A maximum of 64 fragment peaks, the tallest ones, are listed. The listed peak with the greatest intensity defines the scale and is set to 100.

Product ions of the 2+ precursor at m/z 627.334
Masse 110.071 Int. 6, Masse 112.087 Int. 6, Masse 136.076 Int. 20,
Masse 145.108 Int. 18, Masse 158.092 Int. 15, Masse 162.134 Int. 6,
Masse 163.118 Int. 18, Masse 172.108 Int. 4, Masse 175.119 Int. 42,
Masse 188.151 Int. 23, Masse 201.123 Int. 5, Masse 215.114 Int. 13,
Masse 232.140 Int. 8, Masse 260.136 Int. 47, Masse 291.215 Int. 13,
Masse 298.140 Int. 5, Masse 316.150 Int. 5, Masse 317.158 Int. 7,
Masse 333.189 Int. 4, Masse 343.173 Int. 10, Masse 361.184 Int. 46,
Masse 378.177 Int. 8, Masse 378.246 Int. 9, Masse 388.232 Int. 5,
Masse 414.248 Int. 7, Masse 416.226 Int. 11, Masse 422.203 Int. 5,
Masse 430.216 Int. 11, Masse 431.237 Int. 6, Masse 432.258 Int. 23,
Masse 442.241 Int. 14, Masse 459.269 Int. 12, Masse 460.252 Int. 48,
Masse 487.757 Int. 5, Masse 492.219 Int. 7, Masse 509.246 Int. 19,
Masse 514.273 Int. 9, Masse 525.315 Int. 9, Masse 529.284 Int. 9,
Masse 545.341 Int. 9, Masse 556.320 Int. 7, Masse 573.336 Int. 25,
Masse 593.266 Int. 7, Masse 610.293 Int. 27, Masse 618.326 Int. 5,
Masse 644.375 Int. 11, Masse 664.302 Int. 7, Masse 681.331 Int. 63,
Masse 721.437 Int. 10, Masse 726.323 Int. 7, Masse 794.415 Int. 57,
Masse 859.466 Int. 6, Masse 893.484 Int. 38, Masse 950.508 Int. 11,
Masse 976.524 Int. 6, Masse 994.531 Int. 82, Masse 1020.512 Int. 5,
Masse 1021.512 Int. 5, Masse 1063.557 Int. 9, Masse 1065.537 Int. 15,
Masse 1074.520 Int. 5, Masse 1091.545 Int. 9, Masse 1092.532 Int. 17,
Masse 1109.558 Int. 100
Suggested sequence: [iTRAQ4plex]-N[Deamidated]TVIATGGYGR
Confidence: 0.99
Runners-up: none in contention
Modified residues: an iTRAQ 4-plex tag on the N-terminus and deamidation on N1; Monoisotopic mass: 1252.6534 Da; Explained intensity: 64%; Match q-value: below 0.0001; Protein's organism: Mus musculus; Precursor neutral mass: 1252.653 Da
Peak identities: 112.087 is Imm-R-NH3; 136.076 is Imm-Y; 145.108 is intact tag; 158.092 is y(1)-NH3; 175.119 is y(1); 201.123 is int TV; 215.114 is y(2)-NH3; 232.140 is y(2); 260.136 is b(1); 333.189 is a(2); 343.173 is b(2)-H2O; 361.184 is b(2); 378.177 is y(3)-NH3; 432.258 is a(3); 442.241 is b(3)-H2O; 460.252 is b(3); 492.219 is y(5)-NH3; 509.246 is y(5); 545.341 is a(4); 573.336 is b(4); 593.266 is y(6)-NH3; 610.293 is y(6); 618.326 is precursor-H2O^2; 644.375 is b(5); 664.302 is y(7)-NH3; 681.331 is y(7); 794.415 is y(8); 859.466 is b(8); 893.484 is y(9); 976.524 is y(10)-H2O; 994.531 is y(10)

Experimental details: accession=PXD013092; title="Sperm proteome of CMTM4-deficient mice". The sample was obtained from Mus musculus. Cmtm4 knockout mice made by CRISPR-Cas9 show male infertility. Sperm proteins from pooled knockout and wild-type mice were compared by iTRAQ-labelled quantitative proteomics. Sample conditions: material: sperm; itraq mix: Cmtm4 knockout and wild type. The enzyme used for digestion was trypsin. Note that the instrument was Q Exactive.